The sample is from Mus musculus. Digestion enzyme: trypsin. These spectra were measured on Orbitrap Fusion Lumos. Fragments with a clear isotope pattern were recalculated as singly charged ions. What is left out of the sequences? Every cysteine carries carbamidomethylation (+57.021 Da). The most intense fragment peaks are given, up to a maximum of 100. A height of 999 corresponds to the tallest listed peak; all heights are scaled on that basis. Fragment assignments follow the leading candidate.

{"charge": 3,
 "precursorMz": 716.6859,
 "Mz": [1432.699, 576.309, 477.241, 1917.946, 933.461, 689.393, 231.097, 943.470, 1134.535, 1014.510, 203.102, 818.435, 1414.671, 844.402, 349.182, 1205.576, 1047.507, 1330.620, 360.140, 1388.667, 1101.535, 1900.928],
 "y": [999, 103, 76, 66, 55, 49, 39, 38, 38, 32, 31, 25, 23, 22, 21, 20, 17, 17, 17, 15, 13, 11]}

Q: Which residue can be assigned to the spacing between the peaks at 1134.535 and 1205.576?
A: The separation is 71.041, consistent with alanine (A) at residue mass 71.037.

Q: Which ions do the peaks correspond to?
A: [(349.182, "y_3 +SSR"), (477.241, "y_4 +Q"), (576.309, "y_5 +V"), (689.393, "y_6 +L"), (818.435, "y_7 +E"), (933.461, "y_8 +S(fo)"), (1047.507, "y_9 +N"), (1134.535, "y_10 +S"), (1205.576, "y_11 +A"), (1917.946, "y_17"), (231.097, "b_2 +TE"), (360.140, "b_3 +E"), (844.402, "b_7"), (943.470, "b_8 +V"), (1014.510, "b_9 +A"), (1101.535, "b_10 +S"), (1330.620, "b_12 +NS(fo)"), (1900.928, "y_17-NH3"), (203.102, "a_2")]

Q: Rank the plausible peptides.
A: TEELNKEVASNS(fo)ELVQSSR - probable

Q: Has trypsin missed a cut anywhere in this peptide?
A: The peptide has 1, after K6.

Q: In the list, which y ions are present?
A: y3, y4, y5, y6, y7, y8, y9, y10, y11 and y17.

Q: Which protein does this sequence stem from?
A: Keratin, type I cytoskeletal 16 (KRT16, P08779, Homo sapiens), residues 312 to 330.

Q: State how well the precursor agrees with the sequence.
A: Using the theoretical m/z of 716.6853, one obtains an error of +0.8 ppm.